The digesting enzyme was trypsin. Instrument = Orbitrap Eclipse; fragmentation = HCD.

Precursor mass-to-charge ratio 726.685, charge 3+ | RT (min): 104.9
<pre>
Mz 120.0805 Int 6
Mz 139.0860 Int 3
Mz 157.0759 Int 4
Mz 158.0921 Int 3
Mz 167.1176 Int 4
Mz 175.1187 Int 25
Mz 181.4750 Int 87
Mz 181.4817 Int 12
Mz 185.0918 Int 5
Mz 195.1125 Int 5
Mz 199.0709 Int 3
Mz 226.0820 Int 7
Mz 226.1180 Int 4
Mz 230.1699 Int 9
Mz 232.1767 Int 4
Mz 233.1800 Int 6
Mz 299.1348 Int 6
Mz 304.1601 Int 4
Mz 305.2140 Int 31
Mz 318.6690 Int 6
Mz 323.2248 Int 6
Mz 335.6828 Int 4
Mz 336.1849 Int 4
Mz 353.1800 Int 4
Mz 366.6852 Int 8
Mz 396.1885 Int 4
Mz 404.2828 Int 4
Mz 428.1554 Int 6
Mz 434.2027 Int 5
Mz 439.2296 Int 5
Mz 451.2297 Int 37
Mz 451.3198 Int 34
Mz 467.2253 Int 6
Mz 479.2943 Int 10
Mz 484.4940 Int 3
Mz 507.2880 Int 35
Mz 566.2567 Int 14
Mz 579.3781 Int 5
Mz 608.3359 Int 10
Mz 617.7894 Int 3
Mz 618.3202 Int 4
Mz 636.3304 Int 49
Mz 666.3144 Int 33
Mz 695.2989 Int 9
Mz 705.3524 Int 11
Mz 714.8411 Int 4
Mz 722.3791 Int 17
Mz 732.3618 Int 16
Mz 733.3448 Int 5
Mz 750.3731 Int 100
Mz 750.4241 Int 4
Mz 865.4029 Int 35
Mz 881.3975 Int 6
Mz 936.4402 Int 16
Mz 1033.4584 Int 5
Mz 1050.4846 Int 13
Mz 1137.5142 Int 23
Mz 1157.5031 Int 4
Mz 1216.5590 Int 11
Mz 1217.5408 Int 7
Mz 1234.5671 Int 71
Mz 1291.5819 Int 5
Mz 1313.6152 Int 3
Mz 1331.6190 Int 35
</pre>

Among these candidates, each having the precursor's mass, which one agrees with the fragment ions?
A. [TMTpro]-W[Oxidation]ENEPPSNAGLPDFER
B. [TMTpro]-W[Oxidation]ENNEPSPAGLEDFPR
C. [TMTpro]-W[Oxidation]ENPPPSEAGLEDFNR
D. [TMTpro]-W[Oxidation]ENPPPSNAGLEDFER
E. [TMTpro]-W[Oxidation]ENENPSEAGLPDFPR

Answer: D, [TMTpro]-W[Oxidation]ENPPPSNAGLEDFER. The number of matched b and y ions is 9 for A, 5 for B, 11 for C, 18 for D and 5 for E.

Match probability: 90%
Explained peaks: 120.0805 imm(F), 158.0921 y1-NH3, 167.1176 int(PP-CO), 175.1187 y1, 185.0918 int(PS), 195.1125 int(PP), 226.1180 y3^2+, 299.1348 int(PSN), 304.1601 y2, 305.2140 tag ion, 396.1885 int(PPSN), 434.2027 y3-NH3, 451.2297 y3, 467.2253 int(PPSNA), 479.2943 a1, 507.2880 b1, 566.2567 y4, 608.3359 a2, 617.7894 y11^2+, 618.3202 b2-H2O, 636.3304 b2, 666.3144 y12^2+, 695.2989 y5, 714.8411 y13^2+, 722.3791 a3, 732.3618 b3-H2O, 733.3448 b3-NH3, 750.3731 b3, 865.4029 y7, 936.4402 y8, 1033.4584 y9-NH3, 1050.4846 y9, 1137.5142 y10, 1216.5590 y11-H2O, 1217.5408 y11-NH3, 1234.5671 y11, 1313.6152 y12-H2O, 1331.6190 y12